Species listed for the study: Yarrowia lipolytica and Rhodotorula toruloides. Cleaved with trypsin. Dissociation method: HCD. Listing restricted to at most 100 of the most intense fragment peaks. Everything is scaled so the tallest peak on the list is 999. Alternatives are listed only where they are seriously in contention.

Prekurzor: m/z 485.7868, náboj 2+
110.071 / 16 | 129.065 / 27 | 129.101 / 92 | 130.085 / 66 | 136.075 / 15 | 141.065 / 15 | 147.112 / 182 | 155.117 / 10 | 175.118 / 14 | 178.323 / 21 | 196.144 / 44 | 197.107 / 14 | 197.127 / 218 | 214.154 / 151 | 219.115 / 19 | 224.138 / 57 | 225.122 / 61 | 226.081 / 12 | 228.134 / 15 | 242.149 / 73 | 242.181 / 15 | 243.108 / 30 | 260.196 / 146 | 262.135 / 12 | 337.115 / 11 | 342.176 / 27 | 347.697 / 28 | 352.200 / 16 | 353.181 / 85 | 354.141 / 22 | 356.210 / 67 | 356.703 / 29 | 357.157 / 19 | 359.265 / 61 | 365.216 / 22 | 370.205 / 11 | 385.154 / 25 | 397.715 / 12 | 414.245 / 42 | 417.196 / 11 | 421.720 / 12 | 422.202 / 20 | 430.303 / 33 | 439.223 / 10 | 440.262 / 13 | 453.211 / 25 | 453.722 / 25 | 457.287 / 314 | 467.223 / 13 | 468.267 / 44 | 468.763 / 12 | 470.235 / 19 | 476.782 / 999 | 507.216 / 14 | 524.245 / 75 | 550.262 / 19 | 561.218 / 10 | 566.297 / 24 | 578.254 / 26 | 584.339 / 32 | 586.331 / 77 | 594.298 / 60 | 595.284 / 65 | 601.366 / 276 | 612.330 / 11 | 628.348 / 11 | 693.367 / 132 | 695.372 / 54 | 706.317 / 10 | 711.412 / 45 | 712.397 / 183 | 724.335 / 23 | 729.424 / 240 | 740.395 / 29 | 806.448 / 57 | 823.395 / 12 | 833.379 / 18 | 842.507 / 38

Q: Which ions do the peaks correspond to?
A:
int GA: 129.065
y1-H2O: 129.101
y1-NH3: 130.085
y1: 147.112
a2: 214.154
b2-H2O: 224.138
b2-NH3: 225.122
int GAV: 228.134
b2: 242.149
int QN: 243.108
y2: 260.196
int NGAV: 342.176
b3-H2O: 352.200
b3-NH3: 353.181
y7-NH3++: 356.703
y3: 359.265
y7++: 365.216
b3: 370.205
y4: 430.303
b4-NH3: 467.223
p-H2O++: 476.782
b5-NH3: 524.245
y6-NH3: 584.339
b6-H2O: 594.298
b6-NH3: 595.284
y6: 601.366
b7-H2O: 693.367
y7-NH3: 712.397
y7: 729.424
b8-H2O: 806.448
y8: 842.507

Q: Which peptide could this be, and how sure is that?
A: QLQNGAVLK
Match confidence: high

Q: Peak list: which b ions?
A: b2 and b3.

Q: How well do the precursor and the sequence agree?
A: Since the calculated m/z is 485.7876, the error works out to -1.7 ppm.

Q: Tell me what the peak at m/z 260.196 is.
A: mz=260.196; ion=y2; description=the last 2 residues (LK), charge 1+

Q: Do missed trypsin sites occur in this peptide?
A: No, none.